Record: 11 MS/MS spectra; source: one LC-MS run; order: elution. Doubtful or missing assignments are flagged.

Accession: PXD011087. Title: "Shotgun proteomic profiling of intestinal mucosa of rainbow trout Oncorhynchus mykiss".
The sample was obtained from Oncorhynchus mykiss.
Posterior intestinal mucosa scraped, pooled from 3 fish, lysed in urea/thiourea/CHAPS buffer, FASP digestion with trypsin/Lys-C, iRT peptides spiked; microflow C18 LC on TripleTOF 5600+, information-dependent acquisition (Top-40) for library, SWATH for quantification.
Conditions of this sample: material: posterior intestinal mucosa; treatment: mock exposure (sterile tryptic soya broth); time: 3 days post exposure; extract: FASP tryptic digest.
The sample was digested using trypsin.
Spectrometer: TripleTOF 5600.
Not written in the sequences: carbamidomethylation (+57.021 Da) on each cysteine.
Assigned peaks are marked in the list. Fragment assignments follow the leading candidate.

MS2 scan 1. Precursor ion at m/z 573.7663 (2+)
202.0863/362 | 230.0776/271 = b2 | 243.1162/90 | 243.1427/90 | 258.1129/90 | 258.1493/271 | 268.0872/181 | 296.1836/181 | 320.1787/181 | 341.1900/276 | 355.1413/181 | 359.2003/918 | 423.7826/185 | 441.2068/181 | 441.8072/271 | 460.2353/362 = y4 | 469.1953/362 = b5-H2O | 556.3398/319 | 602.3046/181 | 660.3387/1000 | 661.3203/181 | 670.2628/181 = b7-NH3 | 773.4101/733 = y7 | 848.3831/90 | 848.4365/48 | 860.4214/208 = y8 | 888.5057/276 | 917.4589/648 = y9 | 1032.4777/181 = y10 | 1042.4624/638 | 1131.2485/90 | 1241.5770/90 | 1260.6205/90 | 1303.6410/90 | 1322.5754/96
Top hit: NDGSLEATPDK
Confidence: 99%
Alternatives: none close

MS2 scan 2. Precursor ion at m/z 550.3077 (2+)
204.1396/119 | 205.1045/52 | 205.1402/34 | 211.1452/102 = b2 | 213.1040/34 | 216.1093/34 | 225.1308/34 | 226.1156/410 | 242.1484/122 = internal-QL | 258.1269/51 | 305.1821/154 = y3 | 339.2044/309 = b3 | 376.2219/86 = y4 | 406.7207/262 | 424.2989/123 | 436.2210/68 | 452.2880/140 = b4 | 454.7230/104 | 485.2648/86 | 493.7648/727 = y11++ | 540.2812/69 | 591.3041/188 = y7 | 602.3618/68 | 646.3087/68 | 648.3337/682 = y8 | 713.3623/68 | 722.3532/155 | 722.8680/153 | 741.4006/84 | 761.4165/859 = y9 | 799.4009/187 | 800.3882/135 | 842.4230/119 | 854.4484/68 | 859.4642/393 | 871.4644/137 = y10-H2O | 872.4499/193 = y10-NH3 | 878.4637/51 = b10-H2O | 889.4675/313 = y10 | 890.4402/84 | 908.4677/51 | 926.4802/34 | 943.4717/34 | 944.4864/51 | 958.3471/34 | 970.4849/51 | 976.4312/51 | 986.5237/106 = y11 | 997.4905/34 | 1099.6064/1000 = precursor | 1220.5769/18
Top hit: LPQLGGGTATGK
Confidence: 99%
Alternatives: none close

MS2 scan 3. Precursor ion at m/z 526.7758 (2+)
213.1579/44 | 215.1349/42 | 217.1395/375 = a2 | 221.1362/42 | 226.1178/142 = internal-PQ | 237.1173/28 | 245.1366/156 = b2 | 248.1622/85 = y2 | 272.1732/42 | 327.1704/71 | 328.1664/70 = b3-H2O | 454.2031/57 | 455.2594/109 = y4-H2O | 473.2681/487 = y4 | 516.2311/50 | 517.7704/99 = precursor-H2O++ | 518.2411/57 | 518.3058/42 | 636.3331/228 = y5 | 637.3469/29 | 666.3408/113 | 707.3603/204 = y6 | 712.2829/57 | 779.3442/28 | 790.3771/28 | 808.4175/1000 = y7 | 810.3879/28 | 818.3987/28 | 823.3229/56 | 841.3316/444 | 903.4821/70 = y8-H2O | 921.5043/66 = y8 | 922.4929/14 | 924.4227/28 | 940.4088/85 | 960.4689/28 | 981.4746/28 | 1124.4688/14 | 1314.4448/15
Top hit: MLTAYPQTK
Confidence: 99%
Alternatives: none close

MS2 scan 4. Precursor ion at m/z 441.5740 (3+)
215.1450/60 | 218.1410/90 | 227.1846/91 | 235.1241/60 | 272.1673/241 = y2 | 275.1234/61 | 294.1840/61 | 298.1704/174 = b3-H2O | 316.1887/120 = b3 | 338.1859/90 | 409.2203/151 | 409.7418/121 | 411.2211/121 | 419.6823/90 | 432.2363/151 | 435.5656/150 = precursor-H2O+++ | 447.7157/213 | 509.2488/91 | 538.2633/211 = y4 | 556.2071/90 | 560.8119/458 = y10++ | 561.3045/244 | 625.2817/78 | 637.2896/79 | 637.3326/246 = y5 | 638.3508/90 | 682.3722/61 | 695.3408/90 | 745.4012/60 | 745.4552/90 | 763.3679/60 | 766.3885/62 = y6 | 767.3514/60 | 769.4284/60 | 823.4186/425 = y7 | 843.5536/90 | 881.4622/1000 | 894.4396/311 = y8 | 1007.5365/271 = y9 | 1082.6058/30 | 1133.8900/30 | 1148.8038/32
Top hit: TTLLAGEVEHPR
Confidence: 99%
Alternatives: none close

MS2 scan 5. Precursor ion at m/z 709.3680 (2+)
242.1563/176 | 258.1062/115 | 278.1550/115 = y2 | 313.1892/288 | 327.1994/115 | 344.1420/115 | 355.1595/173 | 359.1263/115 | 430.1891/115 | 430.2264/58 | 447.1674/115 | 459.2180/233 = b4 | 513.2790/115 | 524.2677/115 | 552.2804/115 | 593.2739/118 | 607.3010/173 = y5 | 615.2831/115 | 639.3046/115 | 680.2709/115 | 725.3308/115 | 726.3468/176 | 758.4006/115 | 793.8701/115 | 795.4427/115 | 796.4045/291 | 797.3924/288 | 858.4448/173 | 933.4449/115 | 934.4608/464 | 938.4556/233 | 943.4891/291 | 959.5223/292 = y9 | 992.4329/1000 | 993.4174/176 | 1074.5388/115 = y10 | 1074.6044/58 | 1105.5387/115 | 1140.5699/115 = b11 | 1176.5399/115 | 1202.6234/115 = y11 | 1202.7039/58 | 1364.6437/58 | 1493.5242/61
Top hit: SQKDPAAIDTIMK
Confidence: 90%
Alternatives: none close

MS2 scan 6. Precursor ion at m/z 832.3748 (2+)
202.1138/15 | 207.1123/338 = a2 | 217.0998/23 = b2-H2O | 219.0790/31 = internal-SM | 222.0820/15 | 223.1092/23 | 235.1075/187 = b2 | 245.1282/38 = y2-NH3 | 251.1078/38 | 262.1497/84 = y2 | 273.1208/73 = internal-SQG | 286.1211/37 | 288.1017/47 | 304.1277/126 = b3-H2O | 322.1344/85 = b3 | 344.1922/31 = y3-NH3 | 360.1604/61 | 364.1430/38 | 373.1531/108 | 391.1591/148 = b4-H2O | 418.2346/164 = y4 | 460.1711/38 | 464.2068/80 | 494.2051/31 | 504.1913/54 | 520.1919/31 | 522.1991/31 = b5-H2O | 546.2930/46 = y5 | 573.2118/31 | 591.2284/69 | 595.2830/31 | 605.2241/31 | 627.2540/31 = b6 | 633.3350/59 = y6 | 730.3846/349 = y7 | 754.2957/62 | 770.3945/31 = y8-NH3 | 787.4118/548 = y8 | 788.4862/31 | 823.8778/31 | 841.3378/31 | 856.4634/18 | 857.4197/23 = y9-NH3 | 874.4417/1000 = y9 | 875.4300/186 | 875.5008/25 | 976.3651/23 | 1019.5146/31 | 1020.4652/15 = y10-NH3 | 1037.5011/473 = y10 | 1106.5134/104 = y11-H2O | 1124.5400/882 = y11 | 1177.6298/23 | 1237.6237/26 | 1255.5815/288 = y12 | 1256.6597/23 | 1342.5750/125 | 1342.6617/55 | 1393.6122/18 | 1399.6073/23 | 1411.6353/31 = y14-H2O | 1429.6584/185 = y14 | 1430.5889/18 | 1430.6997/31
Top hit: SFSSMSYSGPSQGVSR
Confidence: 99%
Alternatives: none close

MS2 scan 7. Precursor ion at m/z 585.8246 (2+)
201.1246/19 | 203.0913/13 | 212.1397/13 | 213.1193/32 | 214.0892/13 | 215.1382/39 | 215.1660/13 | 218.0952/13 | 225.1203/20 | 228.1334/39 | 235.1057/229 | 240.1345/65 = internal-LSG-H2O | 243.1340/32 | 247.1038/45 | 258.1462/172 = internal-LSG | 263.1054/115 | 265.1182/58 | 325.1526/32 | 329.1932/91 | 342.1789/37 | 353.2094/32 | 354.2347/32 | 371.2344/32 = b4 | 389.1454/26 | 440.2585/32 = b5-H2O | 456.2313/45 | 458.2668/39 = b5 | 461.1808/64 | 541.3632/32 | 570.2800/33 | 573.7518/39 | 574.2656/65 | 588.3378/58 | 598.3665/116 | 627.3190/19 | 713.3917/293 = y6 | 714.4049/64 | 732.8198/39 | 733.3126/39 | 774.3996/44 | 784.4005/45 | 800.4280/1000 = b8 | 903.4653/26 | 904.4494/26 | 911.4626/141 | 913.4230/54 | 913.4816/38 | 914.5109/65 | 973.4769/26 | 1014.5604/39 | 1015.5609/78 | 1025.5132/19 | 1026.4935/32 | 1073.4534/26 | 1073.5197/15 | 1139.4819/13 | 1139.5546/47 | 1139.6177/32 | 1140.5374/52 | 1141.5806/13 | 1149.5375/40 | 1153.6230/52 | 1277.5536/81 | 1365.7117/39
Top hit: LLSGSVQDPVR
Confidence: 65%
Alternatives: other (prob. 35%)

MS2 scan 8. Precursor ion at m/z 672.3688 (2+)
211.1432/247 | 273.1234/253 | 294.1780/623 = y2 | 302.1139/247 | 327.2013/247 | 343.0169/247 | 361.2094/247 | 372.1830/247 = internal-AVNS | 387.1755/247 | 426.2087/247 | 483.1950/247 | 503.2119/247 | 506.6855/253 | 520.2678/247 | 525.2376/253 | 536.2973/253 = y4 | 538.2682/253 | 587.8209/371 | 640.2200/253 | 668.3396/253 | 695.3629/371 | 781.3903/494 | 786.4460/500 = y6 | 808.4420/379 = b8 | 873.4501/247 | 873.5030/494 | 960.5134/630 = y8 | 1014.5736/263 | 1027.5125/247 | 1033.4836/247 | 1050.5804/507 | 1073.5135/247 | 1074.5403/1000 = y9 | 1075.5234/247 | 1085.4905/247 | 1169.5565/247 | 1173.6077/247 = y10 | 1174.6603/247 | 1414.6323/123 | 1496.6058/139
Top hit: VAVNSSHILEFK
Confidence: 98%
Alternatives: none close

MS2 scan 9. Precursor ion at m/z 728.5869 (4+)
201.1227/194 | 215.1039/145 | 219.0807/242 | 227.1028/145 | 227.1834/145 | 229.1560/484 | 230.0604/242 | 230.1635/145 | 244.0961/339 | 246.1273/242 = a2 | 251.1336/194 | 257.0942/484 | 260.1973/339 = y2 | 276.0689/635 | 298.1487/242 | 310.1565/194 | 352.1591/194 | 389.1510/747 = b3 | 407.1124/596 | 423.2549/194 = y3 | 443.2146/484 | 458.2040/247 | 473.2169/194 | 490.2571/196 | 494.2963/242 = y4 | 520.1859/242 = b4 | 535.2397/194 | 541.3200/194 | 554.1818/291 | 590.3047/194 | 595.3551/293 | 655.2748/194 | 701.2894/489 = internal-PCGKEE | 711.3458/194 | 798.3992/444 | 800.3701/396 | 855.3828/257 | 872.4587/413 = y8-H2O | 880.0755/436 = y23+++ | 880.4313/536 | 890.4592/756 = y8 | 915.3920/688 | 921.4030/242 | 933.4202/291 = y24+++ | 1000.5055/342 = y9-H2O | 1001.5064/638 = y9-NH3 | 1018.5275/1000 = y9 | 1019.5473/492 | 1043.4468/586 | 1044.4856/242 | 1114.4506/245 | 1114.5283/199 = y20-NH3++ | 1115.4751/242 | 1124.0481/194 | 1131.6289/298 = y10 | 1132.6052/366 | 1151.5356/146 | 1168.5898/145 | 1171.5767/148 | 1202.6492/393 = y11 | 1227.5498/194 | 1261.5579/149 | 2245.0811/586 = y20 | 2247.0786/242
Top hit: LCDMFPCGKEEVDQAIQSAHTAYLK
Confidence: 99%
Alternatives: none close

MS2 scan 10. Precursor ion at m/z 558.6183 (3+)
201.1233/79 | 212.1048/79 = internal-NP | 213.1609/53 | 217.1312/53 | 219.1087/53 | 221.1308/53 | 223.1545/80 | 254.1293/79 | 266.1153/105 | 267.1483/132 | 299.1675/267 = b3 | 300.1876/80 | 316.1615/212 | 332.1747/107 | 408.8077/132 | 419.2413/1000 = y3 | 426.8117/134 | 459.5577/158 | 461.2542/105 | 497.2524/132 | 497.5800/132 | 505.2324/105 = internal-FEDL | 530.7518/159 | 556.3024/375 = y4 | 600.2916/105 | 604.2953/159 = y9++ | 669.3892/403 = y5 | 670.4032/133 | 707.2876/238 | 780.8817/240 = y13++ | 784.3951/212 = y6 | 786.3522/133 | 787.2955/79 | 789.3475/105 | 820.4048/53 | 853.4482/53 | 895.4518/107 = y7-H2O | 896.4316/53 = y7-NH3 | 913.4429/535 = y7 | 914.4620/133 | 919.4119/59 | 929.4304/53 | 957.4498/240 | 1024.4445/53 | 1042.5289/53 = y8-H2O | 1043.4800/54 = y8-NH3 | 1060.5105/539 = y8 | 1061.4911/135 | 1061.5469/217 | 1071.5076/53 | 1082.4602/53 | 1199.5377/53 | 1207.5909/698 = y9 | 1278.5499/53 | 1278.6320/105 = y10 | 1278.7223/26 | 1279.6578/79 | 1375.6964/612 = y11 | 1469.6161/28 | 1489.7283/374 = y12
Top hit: IANPAFFEDLHPFR
Confidence: 99%
Alternatives: none close

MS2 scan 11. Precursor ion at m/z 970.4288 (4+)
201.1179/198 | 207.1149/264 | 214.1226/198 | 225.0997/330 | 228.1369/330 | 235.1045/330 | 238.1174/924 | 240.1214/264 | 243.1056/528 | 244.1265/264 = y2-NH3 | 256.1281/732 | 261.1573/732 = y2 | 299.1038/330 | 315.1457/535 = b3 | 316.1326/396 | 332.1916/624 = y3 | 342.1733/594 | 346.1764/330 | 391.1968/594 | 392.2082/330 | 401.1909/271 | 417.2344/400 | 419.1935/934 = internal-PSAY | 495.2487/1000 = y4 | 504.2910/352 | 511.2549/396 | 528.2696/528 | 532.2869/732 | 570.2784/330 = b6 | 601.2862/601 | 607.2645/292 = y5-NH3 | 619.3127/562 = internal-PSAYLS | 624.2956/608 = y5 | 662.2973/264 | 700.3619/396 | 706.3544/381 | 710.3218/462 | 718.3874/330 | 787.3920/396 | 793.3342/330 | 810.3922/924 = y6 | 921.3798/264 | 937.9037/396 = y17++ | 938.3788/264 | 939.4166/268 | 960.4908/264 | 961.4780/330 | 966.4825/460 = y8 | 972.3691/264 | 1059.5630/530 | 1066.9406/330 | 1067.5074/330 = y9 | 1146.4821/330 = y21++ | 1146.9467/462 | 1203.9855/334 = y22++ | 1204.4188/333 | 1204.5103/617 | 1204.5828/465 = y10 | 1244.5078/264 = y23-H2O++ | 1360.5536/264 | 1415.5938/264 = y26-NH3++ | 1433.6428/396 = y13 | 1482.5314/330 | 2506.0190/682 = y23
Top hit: GAWPSAYLSVQNVVDCGEAGSCHGGDHTGVWEYANK
Confidence: 90%
Alternatives: none close